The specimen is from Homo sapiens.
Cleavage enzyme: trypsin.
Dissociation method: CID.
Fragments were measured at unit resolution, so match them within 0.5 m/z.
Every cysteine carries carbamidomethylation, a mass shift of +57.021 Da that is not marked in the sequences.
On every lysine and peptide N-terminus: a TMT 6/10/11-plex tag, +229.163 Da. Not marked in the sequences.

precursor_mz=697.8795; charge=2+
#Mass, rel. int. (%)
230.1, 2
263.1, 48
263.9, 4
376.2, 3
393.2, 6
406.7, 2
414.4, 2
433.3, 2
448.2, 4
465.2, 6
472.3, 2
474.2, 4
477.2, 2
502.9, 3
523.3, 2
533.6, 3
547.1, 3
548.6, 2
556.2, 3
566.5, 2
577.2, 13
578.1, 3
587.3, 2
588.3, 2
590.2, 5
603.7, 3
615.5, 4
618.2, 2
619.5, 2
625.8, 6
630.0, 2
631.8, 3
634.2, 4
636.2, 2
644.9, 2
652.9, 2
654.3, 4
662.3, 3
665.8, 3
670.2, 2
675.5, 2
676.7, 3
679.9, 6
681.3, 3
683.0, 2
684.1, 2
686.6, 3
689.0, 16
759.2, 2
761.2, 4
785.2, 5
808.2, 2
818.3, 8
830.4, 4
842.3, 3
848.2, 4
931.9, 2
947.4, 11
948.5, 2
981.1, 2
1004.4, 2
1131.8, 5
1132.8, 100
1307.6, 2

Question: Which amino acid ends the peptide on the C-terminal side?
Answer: Phenylalanine, written F.

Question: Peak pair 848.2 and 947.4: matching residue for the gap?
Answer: Gap: 99.2 | Match: valine (V) | Residue mass: 99.1

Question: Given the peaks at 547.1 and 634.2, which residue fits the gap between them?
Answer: Difference 87.1, in line with serine (S) (residue mass 87.0).

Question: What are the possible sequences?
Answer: ALYPSSVGQPF - very strong, 99%

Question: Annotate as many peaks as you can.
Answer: 263.1 -> y2, 448.2 -> y4, 547.1 -> y5, 634.2 -> y6, 818.3 -> y8, 577.2 -> b3, 761.2 -> b5, 848.2 -> b6, 947.4 -> b7, 1132.8 -> b9, 830.4 -> b6-H2O, 689.0 -> parent-H2O^2, 578.1 -> b3+i, 948.5 -> b7+i

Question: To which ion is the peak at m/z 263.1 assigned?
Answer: m/z: 263.1 | Ion: y2 | Description: the last 2 residues (PF), charge 1+

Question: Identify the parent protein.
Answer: Unconventional myosin-Ib (MYO1B, O43795), residues 953 to 963.